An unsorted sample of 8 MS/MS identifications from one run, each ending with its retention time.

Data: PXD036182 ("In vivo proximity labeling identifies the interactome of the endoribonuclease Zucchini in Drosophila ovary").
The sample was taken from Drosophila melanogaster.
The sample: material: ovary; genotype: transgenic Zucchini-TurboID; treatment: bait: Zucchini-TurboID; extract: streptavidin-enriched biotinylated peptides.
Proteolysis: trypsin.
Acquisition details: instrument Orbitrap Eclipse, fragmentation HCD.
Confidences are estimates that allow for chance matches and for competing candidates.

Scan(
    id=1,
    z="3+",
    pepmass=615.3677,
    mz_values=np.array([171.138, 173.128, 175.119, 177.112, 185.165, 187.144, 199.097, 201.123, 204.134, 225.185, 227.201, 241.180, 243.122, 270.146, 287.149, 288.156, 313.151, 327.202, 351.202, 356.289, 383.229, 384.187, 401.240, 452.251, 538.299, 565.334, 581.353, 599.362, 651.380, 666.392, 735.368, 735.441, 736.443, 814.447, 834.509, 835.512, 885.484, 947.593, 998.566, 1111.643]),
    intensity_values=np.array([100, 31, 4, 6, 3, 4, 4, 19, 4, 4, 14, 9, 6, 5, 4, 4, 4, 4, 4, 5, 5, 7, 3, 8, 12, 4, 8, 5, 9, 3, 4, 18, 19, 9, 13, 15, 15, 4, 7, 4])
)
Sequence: SLSLLPTNALVGLITFGK
How sure: 0.99
Also possible: none
What each peak is: a2+ = 173.128; b2+ = 201.123; y7+ = 735.441; y8+ = 834.509; y4+ = 452.251; int PTNA = 384.187; b4-H2O+ = 383.229; b3-H2O+ = 270.146; y9+ = 947.593; int PTN = 313.151; y5+ = 565.334; b3+ = 288.156; y2+ = 204.134; y3+ = 351.202; b4+ = 401.240
Recorded at 92.2 min

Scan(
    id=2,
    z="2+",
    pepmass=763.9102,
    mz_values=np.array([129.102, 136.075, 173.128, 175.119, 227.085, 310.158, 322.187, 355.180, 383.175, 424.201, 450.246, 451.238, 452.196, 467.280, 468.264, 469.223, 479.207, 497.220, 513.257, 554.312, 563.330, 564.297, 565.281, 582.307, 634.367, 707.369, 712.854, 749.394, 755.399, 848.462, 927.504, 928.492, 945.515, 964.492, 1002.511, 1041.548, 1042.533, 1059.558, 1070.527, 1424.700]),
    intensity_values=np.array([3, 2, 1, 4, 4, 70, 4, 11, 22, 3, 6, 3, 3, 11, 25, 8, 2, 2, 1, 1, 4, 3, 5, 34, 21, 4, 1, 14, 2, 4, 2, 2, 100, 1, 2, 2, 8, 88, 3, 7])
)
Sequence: LK[Biotin]NPVDALQFR
How sure: 0.90
Also possible: none
What each peak is: y8+ = 945.515; y9+ = 1059.558; b3+ = 582.307; b2+ = 468.264; y5+ = 634.367; y6+ = 749.394; y9-NH3+ = 1042.533; int K[Biotin]N = 469.223; y3+ = 450.246; b3-NH3+ = 565.281; y7+ = 848.462; y4+ = 563.330; y1+ = 175.119; y10++ = 707.369; y2+ = 322.187; b2-NH3+ = 451.238; b3-H2O+ = 564.297; y8-NH3+ = 928.492; y9-H2O+ = 1041.548; y8-H2O+ = 927.504; p-NH3++ = 755.399; a3+ = 554.312; b7+ = 964.492
Recorded at 46.7 min

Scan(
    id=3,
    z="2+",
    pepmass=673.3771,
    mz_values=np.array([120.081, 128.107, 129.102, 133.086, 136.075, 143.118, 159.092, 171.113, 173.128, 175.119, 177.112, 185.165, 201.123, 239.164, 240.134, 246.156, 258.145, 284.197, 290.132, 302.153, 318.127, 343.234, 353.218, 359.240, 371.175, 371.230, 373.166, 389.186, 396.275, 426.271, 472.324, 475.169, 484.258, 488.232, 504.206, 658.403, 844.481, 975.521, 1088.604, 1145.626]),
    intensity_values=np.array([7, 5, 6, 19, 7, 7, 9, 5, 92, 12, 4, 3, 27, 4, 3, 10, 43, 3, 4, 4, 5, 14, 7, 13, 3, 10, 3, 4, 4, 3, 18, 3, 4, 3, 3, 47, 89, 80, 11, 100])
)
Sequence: SIGLMWWLLAR
How sure: 0.99
Also possible: none
What each peak is: y9+ = 1145.626; a2+ = 173.128; y6+ = 844.481; y7+ = 975.521; y5+ = 658.403; b3+ = 258.145; b2+ = 201.123; y4+ = 472.324; a4+ = 343.234; y3+ = 359.240; y1+ = 175.119; y8+ = 1088.604; b4+ = 371.230; y2+ = 246.156; immonium W = 159.092; int IG-CO = 143.118; b4-H2O+ = 353.218; int IG = 171.113; int MW = 318.127; b5-H2O+ = 484.258; int GLM = 302.153; int MW-CO = 290.132; int MWW = 504.206; int GLMW = 488.232; int IGL = 284.197; int WW = 373.166; b3-H2O+ = 240.134
Recorded at 88.4 min

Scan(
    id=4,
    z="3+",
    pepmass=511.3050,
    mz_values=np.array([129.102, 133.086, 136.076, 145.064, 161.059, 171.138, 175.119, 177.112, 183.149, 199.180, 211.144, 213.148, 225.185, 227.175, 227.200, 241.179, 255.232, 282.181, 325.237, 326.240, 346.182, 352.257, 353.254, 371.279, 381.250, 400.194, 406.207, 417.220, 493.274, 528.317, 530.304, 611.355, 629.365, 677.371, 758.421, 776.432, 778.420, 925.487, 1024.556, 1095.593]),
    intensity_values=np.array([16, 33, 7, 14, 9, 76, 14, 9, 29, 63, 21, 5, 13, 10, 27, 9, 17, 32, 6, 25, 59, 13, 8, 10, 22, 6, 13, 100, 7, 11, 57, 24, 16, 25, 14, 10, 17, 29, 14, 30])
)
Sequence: LIPIAVFTFLAGNR
How sure: 0.99
Also possible: none
What each peak is: y4+ = 417.220; a2+ = 199.180; y3+ = 346.182; y5+ = 530.304; int PIA = 282.181; y10+ = 1095.593; int IP-CO = 183.149; y8+ = 925.487; y6+ = 677.371; int PIAV = 381.250; int IP = 211.144; y7+ = 778.420; int PIAVFT = 629.365; y1+ = 175.119; y9+ = 1024.556; int PIAVF = 528.317; b2+ = 227.175; y4-NH3+ = 400.194
Recorded at 89.4 min

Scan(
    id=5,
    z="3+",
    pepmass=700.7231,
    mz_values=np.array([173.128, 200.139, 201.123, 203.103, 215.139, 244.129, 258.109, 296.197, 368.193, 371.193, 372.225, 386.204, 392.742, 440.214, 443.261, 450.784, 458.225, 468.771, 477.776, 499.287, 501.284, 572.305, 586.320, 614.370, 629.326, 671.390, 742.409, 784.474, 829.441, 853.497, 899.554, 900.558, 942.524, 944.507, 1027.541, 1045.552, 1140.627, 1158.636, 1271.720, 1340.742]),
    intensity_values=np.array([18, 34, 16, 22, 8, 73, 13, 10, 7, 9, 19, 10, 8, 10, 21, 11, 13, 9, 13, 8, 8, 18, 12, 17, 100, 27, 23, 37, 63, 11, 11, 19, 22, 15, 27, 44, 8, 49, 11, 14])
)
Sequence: KLC[Carbamidomethyl]VLGLC[Carbamidomethyl]TLISLGEAKPQ
How sure: 0.99
Also possible: none
What each peak is: y6+ = 629.326; y2+ = 244.129; y8+ = 829.441; b10+ = 1158.636; b9+ = 1045.552; b7+ = 784.474; int AK = 200.139; b9-H2O+ = 1027.541; b6+ = 671.390; y7+ = 742.409; y9+ = 942.524; y4+ = 443.261; y3+ = 372.225; int IS-CO = 173.128; y5+ = 572.305; b5+ = 614.370; int IS = 201.123; b8+ = 944.507; b12-H2O+ = 1340.742; int GEA = 258.109; b11+ = 1271.720; int GEAK = 386.204; int LGEA = 371.193; b7++ = 392.742; b4+ = 501.284; int TL = 215.139; b10-H2O+ = 1140.627
Recorded at 64.6 min

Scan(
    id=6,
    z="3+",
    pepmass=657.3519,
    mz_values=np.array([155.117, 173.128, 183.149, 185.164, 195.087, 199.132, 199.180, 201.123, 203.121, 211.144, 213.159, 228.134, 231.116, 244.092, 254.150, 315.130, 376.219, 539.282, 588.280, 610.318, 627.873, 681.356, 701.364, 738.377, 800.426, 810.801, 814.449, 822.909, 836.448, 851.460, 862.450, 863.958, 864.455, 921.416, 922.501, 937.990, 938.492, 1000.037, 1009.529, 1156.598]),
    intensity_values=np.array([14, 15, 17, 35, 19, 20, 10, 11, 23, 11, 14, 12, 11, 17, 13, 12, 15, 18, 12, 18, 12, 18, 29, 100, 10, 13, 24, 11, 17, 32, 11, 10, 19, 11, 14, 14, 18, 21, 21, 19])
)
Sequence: VMGAASAIIFSALGAAYGTAK
How sure: 0.99
Also possible: none
What each peak is: y8+ = 738.377; y9+ = 851.460; b8+ = 701.364; b9+ = 814.449; a2+ = 203.121; y11+ = 1009.529; y12+ = 1156.598; y7+ = 681.356; y5+ = 539.282; y6+ = 610.318; y4+ = 376.219; y10+ = 922.501; b7+ = 588.280; y2-NH3+ = 201.123; b2+ = 231.116
Recorded at 75.5 min

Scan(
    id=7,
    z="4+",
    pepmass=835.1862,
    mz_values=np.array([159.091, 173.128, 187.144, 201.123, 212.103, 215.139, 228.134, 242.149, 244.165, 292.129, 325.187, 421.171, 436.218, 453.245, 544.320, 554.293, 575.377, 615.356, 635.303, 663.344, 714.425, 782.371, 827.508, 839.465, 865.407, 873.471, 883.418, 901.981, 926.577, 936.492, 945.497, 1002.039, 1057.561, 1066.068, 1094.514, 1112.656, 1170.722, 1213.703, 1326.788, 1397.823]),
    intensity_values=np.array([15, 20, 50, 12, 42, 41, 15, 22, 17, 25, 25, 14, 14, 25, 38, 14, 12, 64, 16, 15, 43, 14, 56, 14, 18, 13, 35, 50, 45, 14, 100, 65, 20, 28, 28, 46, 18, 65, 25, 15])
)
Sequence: TLYQEFTPNLQLSGSC[Carbamidomethyl]TALTWVLVAGSRPK
How sure: 0.99
Also possible: none
What each peak is: y18++ = 945.497; y19++ = 1002.039; y11+ = 1213.703; y6+ = 615.356; y8+ = 827.508; a2+ = 187.144; y17++ = 901.981; y10+ = 1112.656; y9+ = 926.577; y7+ = 714.425; int PN = 212.103; b2+ = 215.139; y5+ = 544.320; b7+ = 883.418; b9+ = 1094.514; y20++ = 1066.068; int PNLQ = 453.245; int PNL = 325.187; y12+ = 1326.788; int YQ = 292.129; int LQ = 242.149; y20-NH3++ = 1057.561; int LS-CO = 173.128; b7-H2O+ = 865.407; y2+ = 244.165; b5+ = 635.303; int NL = 228.134; immonium W = 159.091; y13+ = 1397.823; b6+ = 782.371; int YQE = 421.171; y18-H2O++ = 936.492; y16++ = 873.471; int LS = 201.123
Recorded at 72.2 min

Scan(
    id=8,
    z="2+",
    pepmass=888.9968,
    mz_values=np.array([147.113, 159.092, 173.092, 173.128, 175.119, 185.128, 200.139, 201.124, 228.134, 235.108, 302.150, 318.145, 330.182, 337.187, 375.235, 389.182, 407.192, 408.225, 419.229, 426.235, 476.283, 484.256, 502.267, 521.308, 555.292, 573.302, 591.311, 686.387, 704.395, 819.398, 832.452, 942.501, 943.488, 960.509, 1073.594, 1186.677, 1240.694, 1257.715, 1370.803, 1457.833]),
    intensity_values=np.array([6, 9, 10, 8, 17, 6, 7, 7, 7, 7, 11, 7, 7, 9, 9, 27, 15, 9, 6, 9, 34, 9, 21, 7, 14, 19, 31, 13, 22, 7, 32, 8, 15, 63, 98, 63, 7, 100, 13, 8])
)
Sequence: ATFSIAILQQIDTSIR
How sure: 0.99
Also possible: none
What each peak is: y11+ = 1257.715; b10+ = 1073.594; b11+ = 1186.677; y8+ = 960.509; y4+ = 476.283; y7+ = 832.452; b6+ = 591.311; b4-H2O+ = 389.182; b7+ = 704.395; b5-H2O+ = 502.267; b6-H2O+ = 573.302; y1+ = 175.119; b4+ = 407.192; y8-NH3+ = 943.488; b7-H2O+ = 686.387; y12+ = 1370.803; b3-H2O+ = 302.150; b2+ = 173.092; y3+ = 375.235; y8-H2O+ = 942.501; y13+ = 1457.833; int SI-CO = 173.128; int FS = 235.108; int SI = 201.124; y11-NH3+ = 1240.694; int FSIA = 419.229; int IA = 185.128
Recorded at 69.1 min